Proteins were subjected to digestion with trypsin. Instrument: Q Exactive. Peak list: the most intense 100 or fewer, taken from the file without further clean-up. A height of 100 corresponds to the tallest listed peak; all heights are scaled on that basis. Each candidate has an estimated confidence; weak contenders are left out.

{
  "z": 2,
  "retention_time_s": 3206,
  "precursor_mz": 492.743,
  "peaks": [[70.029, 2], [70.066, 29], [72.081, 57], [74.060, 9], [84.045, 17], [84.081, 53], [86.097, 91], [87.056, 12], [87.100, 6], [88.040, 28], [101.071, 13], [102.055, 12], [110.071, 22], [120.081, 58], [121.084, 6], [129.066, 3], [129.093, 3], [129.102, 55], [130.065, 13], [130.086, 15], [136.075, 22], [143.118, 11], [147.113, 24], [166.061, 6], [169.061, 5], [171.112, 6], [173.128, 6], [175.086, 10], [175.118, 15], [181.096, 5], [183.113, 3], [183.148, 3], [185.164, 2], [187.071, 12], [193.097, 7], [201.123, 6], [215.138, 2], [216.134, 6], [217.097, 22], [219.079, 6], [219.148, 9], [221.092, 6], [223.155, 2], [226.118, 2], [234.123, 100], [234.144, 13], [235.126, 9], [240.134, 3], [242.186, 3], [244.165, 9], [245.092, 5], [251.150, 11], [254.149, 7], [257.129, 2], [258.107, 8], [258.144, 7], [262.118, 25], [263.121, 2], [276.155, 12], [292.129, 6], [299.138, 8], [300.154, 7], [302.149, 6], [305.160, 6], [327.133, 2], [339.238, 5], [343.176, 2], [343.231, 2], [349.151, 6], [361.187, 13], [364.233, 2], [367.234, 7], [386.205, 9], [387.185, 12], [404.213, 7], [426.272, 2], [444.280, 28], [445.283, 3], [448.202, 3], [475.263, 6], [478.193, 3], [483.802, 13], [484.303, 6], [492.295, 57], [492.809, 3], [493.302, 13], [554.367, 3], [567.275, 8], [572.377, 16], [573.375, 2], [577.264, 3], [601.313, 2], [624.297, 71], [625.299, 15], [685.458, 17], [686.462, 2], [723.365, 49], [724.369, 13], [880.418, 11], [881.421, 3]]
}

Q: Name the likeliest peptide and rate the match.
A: {"NFVGYQEK": "firm, 99%"}

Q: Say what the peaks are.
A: a2+ (234.123), y5+ (624.297), imm. F (120.081), imm. V (72.081), y1-H2O+ (129.102), imm. K-NH3 (84.081), y6+ (723.365), b2+ (262.118), y1+ (147.113), imm. Y (136.075), imm. E-H2O (84.045), y1-NH3+ (130.086), y5+ M+1 (625.299), imm. Q (101.071), y6+ M+1 (724.369), b3+ (361.187), imm. E (102.055), a1+ (87.056), y2+ (276.155), y3-NH3+ (387.185), y3-H2O+ (386.205), a2+ M+1 (235.126), y4+ (567.275), internal-QE (258.107), y3+ (404.213), y2-H2O+ (258.144), internal-GY-CO (193.097), internal-YQ (292.129), imm. F M+1 (121.084), internal-GY (221.092), internal-GYQ (349.151), b2-NH3+ (245.092), internal-GYQE (478.193), b2+ M+1 (263.121), b3-H2O+ (343.176)
Probable second peptide in the scan: EGIIKPISK (2+), giving b2+ (187.071), y2+ (234.144), b3+ (300.154), y4+ (444.280), y5+ (572.377), y6+ (685.458)